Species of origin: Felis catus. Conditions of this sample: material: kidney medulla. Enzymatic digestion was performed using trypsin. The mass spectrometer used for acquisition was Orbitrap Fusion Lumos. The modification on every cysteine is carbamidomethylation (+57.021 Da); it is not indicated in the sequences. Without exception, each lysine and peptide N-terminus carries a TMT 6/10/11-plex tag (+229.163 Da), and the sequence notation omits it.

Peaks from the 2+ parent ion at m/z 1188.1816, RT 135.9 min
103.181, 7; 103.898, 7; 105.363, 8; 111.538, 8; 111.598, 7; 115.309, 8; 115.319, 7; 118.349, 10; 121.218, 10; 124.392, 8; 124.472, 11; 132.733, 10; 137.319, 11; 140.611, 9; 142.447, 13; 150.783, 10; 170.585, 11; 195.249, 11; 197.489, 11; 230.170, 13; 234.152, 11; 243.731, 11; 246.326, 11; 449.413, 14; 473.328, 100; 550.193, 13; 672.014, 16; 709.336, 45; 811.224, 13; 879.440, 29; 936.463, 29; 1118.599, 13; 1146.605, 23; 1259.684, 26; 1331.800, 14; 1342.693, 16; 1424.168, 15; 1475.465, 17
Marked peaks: 473.328 is y2, 709.336 is b5, 879.440 is b7, 936.463 is b8, 1146.605 is b10, 1259.684 is b11, 1118.599 is a10, 230.170 is intact tag
Suggested sequence: GSYGDLGGPIITTQVTIPK
Certainty: strong, 90%
Mods: only the fixed ones; Molecular formula: C102[13C]8H181N23[15N]2O32; Error: -1.1 ppm; Explained intensity: 46%; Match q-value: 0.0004; From protein: Heterogeneous nuclear ribonucleoprotein K (HNRNPK, A0ABI7WK84); Protein's organism: Felis catus; Neutral mass: 2374.349 Da